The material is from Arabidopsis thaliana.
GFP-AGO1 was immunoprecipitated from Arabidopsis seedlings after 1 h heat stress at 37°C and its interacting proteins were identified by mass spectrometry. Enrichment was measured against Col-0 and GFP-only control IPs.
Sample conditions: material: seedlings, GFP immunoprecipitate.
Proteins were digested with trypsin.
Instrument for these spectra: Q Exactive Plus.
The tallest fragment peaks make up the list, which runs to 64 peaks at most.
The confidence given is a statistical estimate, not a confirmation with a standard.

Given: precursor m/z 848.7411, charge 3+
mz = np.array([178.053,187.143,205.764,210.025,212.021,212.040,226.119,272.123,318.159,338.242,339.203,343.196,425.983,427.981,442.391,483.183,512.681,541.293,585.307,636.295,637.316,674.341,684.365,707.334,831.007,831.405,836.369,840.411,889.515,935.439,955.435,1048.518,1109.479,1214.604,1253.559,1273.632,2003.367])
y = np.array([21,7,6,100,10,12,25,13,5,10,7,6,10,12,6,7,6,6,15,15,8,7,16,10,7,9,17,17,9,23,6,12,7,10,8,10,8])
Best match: EAAVLGTDSEPSNPQIVEAGSGSNSK
Posterior probability: 90%
Mods: none | Chemical formula: C104H170N30O44 | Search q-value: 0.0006 | Observed mass: 2543.201 Da | Residues whose order the peaks leave open: E1-A3, V4-G6, T7-N13, P14-Q15, G20-K26
Assignments:
b3 272.123
internal PQI 339.203
b6 541.293
y7 636.295
y13 2+ 637.316
y8 707.334
y9 836.369
y10 935.439
b10-H2O 955.435
y11 1048.518
b13-H2O 1253.559
y13 1273.632